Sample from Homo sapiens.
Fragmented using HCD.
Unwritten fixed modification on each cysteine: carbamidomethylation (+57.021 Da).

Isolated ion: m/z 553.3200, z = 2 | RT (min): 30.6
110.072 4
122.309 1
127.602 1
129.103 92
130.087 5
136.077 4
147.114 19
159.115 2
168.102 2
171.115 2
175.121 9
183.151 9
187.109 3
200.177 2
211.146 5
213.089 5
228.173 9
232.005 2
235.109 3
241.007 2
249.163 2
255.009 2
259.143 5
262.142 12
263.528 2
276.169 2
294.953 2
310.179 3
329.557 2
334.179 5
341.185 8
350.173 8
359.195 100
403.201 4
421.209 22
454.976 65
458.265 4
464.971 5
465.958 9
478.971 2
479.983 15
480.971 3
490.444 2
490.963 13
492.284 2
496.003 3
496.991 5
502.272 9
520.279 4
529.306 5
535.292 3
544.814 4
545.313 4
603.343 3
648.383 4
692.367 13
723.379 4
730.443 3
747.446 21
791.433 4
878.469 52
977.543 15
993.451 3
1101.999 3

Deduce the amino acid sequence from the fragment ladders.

Given a precursor m/z of 553.3200 and a charge of 2+, the neutral mass equals 1104.625 Da.

Here is the y series, read from the C-terminus and starting from water plus a proton (19.018):
y1 147.114: +128.096 = K
y2 262.142: +115.028 = D
y3 359.195: +97.053 = P
y4 458.265: +99.070 = V
y5 529.306: +71.041 = A
y6 692.367: +163.061 = Y
y7 791.433: +99.066 = V
y8 878.469: +87.036 = S
y9 977.543: +99.074 = V
Mass difference, last y ion to MH+: 128.09 = K

b-ion series, N-terminus onward, starting at 1.007 (a proton):
b2 228.173: +227.166 = a gap consistent with K + V
b ion 648.383: +420.210 = a gap, left open
b ion 747.446: +99.063 = V
From the last b ion to the whole peptide (MH+, less water): 340.18 = a gap, left open

KVSVYAVPDK matches; calculated mass 1104.618 Da.

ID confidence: very strong
Ions assigned:
ion	m/z
y1 +K	147.11
y2 +D	262.14
y3 +P	359.20
y4 +V	458.27
y5 +A	529.31
y6 +Y	692.37
y7 +V	791.43
y8 +S	878.47
y9 +V	977.54
b2 +KV	228.17
b6	648.38
b7 +V	747.45
y1-H2O	129.10
y1-NH3	130.09
y3-H2O	341.19
b2-NH3	211.15
a2	200.18
int(VS-CO)	159.12
int(AV)	171.12
int(VS)	187.11
int(PD)	213.09
int(YA)	235.11
int(VYA)	334.18
int(SVY)	350.17
int(SVYA)	421.21
Y immonium	136.08